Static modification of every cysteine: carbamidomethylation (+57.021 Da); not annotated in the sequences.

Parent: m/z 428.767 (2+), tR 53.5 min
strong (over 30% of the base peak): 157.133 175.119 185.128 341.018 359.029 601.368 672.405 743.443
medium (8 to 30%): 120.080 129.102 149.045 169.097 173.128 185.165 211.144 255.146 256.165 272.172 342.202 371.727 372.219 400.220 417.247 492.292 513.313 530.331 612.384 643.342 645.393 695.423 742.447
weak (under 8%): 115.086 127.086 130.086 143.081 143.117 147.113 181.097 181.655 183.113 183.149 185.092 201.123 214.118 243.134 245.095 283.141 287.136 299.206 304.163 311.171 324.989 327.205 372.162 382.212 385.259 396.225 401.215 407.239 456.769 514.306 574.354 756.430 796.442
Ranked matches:
- IAAAIIER: confident
Modified residues: none
Formula: C38H69N11O11
Theoretical neutral mass: 855.5178 Da
Explained intensity: 49%
Protein: Haloalkane dehalogenase 2 (dhmA2, P9WMS1)
Neutral mass: 855.519 Da
Stretches of unproven order: none
Peak assignments:
m/z 672.405: y6
m/z 743.443: y7
m/z 157.133: a2
m/z 175.119: y1
m/z 601.368: y5
m/z 185.128: b2
m/z 530.331: y4
m/z 417.247: y3
m/z 256.165: b3
m/z 400.220: y3-NH3
m/z 243.134: IE internal
m/z 214.118: AAA internal
m/z 327.205: b4
m/z 304.163: y2
m/z 299.206: a4
m/z 287.136: y2-NH3
m/z 115.086: AA-CO internal
m/z 143.081: AA internal
Apparently also in the isolation window: LPANITVK, charge 2, m/z 428.27; its peaks: y1 147.113, b2 211.144, b4 396.225, y5 574.354, y6 645.393, y7 742.447

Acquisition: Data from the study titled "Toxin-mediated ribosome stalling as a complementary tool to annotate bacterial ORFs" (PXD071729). The sample comes from Mycobacterium tuberculosis H37Rv. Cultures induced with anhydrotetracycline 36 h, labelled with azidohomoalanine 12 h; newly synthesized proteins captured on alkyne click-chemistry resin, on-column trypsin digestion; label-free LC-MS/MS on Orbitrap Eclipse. Proteolysis was carried out with trypsin. Mass spectrometer used: Orbitrap Eclipse.